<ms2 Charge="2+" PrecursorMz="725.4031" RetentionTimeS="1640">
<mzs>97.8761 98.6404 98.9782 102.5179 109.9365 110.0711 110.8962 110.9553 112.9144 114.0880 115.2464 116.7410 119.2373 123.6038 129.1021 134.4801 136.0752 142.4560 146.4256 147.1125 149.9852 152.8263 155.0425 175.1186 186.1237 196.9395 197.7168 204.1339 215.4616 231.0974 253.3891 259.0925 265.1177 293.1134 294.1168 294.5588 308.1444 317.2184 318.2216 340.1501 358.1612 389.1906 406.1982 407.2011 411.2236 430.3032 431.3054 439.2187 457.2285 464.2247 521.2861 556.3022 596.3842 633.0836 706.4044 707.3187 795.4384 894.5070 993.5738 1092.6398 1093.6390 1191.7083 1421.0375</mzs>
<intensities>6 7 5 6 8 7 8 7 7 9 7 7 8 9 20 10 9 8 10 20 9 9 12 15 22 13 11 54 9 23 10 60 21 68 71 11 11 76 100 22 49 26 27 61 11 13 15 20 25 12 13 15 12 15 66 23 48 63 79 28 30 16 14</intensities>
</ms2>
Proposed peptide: EEVVVVAYGTQKK
Est. probability: 99%
PTMs: none
Molecular formula: C65H108N16O21
Calculated monoisotopic mass: 1448.7875 Da
Precursor mass error: +2.9 ppm
Intensity explained: 35%
Bonds covered: 6 of 12
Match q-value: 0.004
Annotated peaks: y9 = 993.5738, y8 = 894.5070, b2 = 259.0925, b3 = 358.1612, y7 = 795.4384, y10 isotope = 1093.6390, y10 = 1092.6398, b4 = 457.2285, a2 = 231.0974, b3-H2O = 340.1501, y1-H2O = 129.1021, b4-H2O = 439.2187, y1 = 147.1125, y11 = 1191.7083, b5 = 556.3022, Y immonium = 136.0752

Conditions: Organism: Prevotella intermedia ATCC 25611 = DSM 20706. Recorded for this sample: strain: ATCC 25611; medium: brain-heart infusion and tryptic soy broth with hemin, vitamin K and cysteine; time: 24 h growth. Enzymatic digestion was performed using trypsin. Data acquired on Orbitrap Fusion Lumos.